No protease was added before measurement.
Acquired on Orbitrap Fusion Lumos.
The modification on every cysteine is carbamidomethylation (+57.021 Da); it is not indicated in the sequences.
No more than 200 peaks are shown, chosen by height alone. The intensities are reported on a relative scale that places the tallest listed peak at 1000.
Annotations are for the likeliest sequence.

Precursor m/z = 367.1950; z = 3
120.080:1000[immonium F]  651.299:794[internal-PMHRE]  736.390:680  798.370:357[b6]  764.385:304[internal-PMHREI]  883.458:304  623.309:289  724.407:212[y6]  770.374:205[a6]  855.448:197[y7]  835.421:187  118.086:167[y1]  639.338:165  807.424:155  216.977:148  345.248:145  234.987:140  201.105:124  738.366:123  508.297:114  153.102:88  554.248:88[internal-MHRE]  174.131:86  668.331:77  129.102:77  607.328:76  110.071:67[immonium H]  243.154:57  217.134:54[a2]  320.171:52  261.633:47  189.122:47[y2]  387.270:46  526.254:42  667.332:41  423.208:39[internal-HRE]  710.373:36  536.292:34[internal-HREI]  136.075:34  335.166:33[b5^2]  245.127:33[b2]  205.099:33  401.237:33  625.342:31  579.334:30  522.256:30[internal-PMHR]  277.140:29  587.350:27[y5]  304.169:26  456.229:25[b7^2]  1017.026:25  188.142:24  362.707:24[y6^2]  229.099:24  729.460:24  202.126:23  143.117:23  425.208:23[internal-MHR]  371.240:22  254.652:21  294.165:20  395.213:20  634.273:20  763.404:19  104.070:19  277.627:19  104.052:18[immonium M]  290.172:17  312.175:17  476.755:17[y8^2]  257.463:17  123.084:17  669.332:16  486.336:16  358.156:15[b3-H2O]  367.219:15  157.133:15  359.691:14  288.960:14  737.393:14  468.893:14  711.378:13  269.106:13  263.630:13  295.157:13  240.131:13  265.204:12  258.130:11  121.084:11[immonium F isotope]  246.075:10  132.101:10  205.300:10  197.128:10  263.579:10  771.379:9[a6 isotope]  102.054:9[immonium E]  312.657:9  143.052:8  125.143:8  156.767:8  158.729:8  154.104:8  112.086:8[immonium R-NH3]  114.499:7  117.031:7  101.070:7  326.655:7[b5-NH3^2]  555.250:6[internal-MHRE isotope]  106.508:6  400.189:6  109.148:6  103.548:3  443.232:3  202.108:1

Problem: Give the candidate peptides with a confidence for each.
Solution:
- FPMHREIAV (confidence 0.99)

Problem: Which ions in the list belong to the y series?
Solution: y1, y2, y5, y6, y7 and y8.

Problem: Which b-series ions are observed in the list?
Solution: b2, b5, b6 and b7.

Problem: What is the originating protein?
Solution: tRNA (adenine(37)-N6)-methyltransferase (TRMO, Q9BU70, Homo sapiens), residues 244 to 252.

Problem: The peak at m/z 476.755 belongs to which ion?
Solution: The signal at m/z 476.755 is annotated y8^2: the last 8 residues (PMHREIAV), charge 2+.